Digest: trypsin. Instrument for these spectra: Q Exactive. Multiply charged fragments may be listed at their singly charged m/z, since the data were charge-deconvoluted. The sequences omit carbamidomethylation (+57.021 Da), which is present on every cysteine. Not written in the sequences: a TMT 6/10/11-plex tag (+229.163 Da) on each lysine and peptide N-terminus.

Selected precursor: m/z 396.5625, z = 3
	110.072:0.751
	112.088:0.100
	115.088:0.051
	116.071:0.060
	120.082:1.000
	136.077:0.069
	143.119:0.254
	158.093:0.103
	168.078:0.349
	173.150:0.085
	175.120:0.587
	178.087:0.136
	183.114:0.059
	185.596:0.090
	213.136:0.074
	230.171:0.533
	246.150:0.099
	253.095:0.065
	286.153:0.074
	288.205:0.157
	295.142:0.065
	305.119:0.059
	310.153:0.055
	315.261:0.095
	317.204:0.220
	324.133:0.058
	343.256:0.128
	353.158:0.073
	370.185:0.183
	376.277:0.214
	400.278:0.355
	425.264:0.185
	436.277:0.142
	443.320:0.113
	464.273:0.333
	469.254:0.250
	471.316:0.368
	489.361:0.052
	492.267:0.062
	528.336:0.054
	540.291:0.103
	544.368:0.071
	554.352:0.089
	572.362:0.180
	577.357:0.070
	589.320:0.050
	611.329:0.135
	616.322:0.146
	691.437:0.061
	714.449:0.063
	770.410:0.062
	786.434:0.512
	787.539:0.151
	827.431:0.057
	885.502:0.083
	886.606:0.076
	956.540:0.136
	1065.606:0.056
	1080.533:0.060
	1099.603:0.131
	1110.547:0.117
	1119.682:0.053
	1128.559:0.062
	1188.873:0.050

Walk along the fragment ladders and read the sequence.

The precursor, m/z 396.5625 with charge state 3+, has neutral mass 1186.666 Da.

Start at 19.018 (water plus a proton) and follow the y series from the C-terminus:
y1 175.120: +156.102 = R
y2 288.205: +113.085 = L/I
y3 425.264: +137.059 = H
y4 540.291: +115.027 = D
y5 611.329: +71.038 = A
Remainder from the last y ion to MH+: 576.34 = a stretch that the mass alone does not identify

Series: b; read from: N-terminus; start: a proton (1.007):
b1 317.204: +316.197 = S with the terminal +229.16
b2 464.273: +147.069 = F
b3 577.357: +113.084 = L/I

The peptide comes out as SFIADHIR, calculated mass 1186.666 Da. Note that the steps do not separate L from I.

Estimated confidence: confident, 99%
Assignments: 175.120 y1 +R, 288.205 y2 +I, 425.264 y3 +H, 213.136 y3 2+, 540.291 y4 +D, 611.329 y5 +A, 317.204 b1 +S, 464.273 b2 +F, 577.357 b3 +I, 158.093 y1-NH3, 436.277 a2, 324.133 internal ADH, 110.072 immonium H, 112.088 immonium R-NH3, 120.082 immonium F, 230.171 tag ion